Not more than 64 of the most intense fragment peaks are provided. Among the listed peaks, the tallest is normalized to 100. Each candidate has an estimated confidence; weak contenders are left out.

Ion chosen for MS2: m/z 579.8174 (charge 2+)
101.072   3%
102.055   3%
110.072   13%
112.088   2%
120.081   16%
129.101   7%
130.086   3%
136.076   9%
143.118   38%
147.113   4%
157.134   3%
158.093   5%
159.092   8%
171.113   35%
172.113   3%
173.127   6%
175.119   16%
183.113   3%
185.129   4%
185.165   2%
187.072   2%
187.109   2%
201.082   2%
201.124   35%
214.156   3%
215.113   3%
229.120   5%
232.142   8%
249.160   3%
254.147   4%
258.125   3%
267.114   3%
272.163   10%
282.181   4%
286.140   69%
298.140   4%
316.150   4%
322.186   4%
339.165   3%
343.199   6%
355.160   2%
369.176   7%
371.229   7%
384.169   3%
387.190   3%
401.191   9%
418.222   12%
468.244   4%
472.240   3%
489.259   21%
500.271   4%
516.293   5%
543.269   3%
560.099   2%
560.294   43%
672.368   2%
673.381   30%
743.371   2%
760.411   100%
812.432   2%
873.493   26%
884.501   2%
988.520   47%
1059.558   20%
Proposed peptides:
1. VTDIGLAAWGR | 0.99
Elemental formula: C52H83N15O15 | Theoretical neutral mass: 1157.6193 Da | Error: +0.8 ppm | Backbone bonds with an ion: 9 of 10 | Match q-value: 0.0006 | Protein: Adenosylhomocysteinase (Ahcy, A0A8I5ZM95) | Residues: 1-11 | Protein's organism: Rattus norvegicus | Neutral mass: 1157.620 Da | Order taken from the database: I4-G5
Explained peaks:
112.088: immonium R-NH3
158.093: y1-NH3
159.092: immonium W
173.127: a2
175.119: y1
183.113: b2-H2O
201.124: b2
215.113: y2-NH3
232.142: y2
286.140: internal DIG
298.140: b3-H2O
316.150: b3
387.190: internal TDIG
401.191: y3-NH3
418.222: y3
468.244: b5-H2O
489.259: y4
543.269: y5-NH3
560.294: y5
673.381: y6
1059.558: y10

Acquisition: Organism: Rattus norvegicus. Sample conditions: material: primary hippocampal neurons, immunoprecipitate; time: 10 days in vitro. Protein cleavage by trypsin. MS/MS acquired on Q Exactive HF-X. Multiply charged fragments may be listed at their singly charged m/z, since the data were charge-deconvoluted.